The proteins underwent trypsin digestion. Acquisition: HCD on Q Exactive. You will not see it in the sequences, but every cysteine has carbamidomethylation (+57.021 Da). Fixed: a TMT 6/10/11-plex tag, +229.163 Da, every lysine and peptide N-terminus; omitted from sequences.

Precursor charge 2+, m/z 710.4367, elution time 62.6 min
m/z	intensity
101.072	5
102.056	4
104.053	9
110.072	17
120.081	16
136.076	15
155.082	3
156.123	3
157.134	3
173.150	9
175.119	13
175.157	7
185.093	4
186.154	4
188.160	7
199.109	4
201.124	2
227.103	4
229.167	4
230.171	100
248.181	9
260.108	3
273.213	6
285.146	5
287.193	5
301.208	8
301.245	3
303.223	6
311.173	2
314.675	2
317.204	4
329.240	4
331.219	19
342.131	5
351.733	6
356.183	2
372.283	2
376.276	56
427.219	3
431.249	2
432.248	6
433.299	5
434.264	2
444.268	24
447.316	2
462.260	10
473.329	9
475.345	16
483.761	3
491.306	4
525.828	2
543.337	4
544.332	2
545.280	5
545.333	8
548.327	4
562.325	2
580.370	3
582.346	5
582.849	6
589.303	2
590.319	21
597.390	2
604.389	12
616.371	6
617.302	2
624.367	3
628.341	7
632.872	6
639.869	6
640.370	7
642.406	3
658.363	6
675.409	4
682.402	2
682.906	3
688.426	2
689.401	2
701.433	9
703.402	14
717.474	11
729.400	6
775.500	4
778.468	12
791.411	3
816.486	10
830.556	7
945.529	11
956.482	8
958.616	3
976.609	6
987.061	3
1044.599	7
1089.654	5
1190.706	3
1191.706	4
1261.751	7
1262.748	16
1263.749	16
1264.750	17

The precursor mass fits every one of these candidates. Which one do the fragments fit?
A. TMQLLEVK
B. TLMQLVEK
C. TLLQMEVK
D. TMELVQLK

Candidate A.

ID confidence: secure
Peak annotations: 376.28: y(1)+ | 475.35: y(2)+ | 604.39: y(3)+ | 717.47: y(4)+ | 830.56: y(5)+ | 958.62: y(6)+ | 1089.65: y(7)+ | 545.33: y(7)++ | 331.22: b(1)+ | 462.26: b(2)+ | 590.32: b(3)+ | 703.40: b(4)+ | 816.49: b(5)+ | 945.53: b(6)+ | 1044.60: b(7)+ | 303.22: a(1)+ | 434.26: a(2)+ | 562.33: a(3)+ | 675.41: a(4)+ | 701.43: parent-H2O++ | 101.07: imm. Q | 102.06: imm. E | 104.05: imm. M | 230.17: cleaved tag